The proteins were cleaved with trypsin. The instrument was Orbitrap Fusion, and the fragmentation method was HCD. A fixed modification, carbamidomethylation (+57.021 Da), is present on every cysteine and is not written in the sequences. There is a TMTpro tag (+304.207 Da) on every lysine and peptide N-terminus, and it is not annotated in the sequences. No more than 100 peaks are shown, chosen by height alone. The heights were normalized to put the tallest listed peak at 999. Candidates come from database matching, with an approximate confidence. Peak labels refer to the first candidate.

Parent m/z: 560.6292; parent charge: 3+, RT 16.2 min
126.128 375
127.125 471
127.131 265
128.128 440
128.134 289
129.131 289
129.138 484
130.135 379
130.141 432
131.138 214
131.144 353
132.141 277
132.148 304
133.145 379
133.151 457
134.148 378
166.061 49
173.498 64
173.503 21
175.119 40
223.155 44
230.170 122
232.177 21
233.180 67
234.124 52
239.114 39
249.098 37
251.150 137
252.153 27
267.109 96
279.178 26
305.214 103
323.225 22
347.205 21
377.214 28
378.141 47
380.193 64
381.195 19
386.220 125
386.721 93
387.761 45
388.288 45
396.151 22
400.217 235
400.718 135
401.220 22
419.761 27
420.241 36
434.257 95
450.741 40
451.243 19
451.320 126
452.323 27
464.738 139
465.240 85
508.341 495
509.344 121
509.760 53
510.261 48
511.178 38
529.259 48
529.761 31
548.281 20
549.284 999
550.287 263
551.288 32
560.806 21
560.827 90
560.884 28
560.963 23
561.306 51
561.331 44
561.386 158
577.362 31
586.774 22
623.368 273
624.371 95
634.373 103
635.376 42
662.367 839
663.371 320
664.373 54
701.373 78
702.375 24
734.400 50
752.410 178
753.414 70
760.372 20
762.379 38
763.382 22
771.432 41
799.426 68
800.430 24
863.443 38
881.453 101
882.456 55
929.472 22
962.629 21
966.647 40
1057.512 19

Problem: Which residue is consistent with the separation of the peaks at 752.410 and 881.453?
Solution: The distance between the peaks is 129.043, which fits the residue mass of glutamate (E), 129.043.

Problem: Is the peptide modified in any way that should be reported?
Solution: No, nothing to report.

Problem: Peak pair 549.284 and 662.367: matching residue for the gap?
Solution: The interval measures 113.083 and matches leucine or isoleucine (L/I), residue mass 113.084.

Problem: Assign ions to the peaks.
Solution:
451.32: y1 +K
508.34: y2 +G
623.37: y3 +D
752.41: y4 +E
881.45: y5 +E
509.76: y6(2+) +H
434.26: b1 +E
549.28: b2 +D
662.37: b3 +L
799.43: b4 +H
400.22: b4(2+)
464.74: b5(2+) +E
1057.51: b6 +E
529.26: b6(2+)
586.77: b7(2+) +D
734.40: y4-H2O
863.44: y5-H2O
634.37: a3
771.43: a4
223.16: internal LH-CO
239.11: internal HE-CO
249.10: internal HE-H2O
251.15: internal LH
267.11: internal HE
378.14: internal HEE-H2O
380.19: internal LHE
396.15: internal HEE
511.18: internal HEED
305.21: whole tag
126.13: reporter ion
127.13: reporter ion
127.13: reporter ion
128.13: reporter ion
128.13: reporter ion
129.13: reporter ion
129.14: reporter ion
130.14: reporter ion
130.14: reporter ion
131.14: reporter ion
131.14: reporter ion
132.14: reporter ion
132.15: reporter ion
133.15: reporter ion
133.15: reporter ion
134.15: reporter ion
252.15: internal LH iso1
381.20: internal LHE iso1
400.72: b4(2+) iso1
401.22: b4(2+) iso2
452.32: y1 iso1
465.24: b5(2+) iso1
509.34: y2 iso1
510.26: y6(2+) iso1
529.76: b6(2+) iso1
550.29: b2 iso1
551.29: b2 iso2
624.37: y3 iso1
635.38: a3 iso1
663.37: b3 iso1
664.37: b3 iso2
753.41: y4 iso1
800.43: b4 iso1
882.46: y5 iso1

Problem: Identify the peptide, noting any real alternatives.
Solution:
1. EDLHEEDGK [confident]

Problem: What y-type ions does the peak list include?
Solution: y1, y2, y3, y4, y5 and y6.